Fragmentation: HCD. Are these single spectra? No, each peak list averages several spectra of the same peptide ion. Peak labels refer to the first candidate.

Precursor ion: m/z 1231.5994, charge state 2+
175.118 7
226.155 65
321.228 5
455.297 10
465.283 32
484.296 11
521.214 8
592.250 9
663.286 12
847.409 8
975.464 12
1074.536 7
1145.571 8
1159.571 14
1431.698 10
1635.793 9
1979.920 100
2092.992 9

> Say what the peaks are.
175.118 -> y1+; 226.155 -> int PK; 465.283 -> b5-H2O+; 521.214 -> y4+; 592.250 -> y5+; 663.286 -> y6+; 847.409 -> y8+; 975.464 -> y9+; 1074.536 -> y10+; 1145.571 -> y11+; 1159.571 -> y22++; 1431.698 -> y14+; 1635.793 -> y16+; 1979.920 -> y19+; 2092.992 -> y20+

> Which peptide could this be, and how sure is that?
GSPKLPSC(cam)GFSAQAVQALAAC(cam)GER (almost certain)

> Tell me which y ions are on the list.
y1, y4, y5, y6, y8, y9, y10, y11, y14, y16, y19, y20 and y22.

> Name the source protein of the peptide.
Glutaredoxin 4 (grxD, P0AC69), residues 23 to 46.

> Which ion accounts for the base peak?
mz=1979.920; ion=y19+; description=the last 19 residues (PSCGFSAQAVQALAACGER), charge 1+